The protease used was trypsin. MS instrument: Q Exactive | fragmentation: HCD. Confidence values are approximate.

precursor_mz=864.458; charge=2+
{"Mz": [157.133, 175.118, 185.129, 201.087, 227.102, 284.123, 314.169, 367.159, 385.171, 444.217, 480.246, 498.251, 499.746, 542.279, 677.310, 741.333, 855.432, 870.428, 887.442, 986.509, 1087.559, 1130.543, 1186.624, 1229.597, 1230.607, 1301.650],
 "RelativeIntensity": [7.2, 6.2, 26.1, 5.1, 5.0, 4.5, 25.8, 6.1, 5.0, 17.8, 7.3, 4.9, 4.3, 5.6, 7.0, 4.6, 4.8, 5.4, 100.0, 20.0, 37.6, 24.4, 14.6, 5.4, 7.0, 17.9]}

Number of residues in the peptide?
The peptide has 16 residues.

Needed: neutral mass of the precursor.
Taking the proton mass 1.00728 off the m/z and then multiplying by 2 gives 1726.901 Da.

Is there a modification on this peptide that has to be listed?
No, none to report.

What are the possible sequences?
* LAELDVTVPINSDDVK [firm, 99%]

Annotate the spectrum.
887.442 y8; 1087.559 y10; 185.129 b2; 314.169 b3; 986.509 y9; 1301.650 y12; 1186.624 y11; 157.133 a2; 677.310 y6; 542.279 b5; 201.087 int. AE

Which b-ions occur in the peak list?
b2, b3 and b5.

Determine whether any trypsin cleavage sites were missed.
Missed cleavages: none.

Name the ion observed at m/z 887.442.
The signal at m/z 887.442 is annotated y8: the last 8 residues (PINSDDVK), charge 1+.